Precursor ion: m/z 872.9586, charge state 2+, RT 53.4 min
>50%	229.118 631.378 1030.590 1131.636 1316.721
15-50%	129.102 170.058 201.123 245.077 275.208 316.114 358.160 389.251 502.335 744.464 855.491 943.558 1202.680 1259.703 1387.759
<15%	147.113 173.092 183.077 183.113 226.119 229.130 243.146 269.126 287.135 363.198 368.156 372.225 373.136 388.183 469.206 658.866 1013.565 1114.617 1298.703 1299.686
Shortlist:
1) LDEAGGSTAAQVE[+14.0157]LNKK (60%)
2) none of these (40%)
Precursor neutral mass: 1743.903 Da
Annotated peaks: 147.113 is y1+, 275.208 is y2+, 389.251 is y3+, 502.335 is y4+, 744.464 is y6+, 943.558 is y8+, 1202.680 is y11+, 1259.703 is y12+, 1316.721 is y13+, 658.866 is y13++, 1387.759 is y14+, 229.118 is b2+, 358.160 is b3+, 129.102 is y1-H2O+, 372.225 is y3-NH3+, 855.491 is y7-NH3+, 1298.703 is y13-H2O+, 1299.686 is y13-NH3+, 201.123 is a2+, 173.092 is internal TA, 243.146 is internal NK, 245.077 is internal DE, 316.114 is internal DEA, 373.136 is internal DEAG

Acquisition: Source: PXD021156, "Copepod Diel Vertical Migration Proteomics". Experimental condition: organism: Pleuromamma xiphias; material: whole body (single copepod); setting: open ocean, subtropical Atlantic, plankton tow. Protein cleavage by trypsin. MS instrument: Q Exactive | fragmentation: HCD.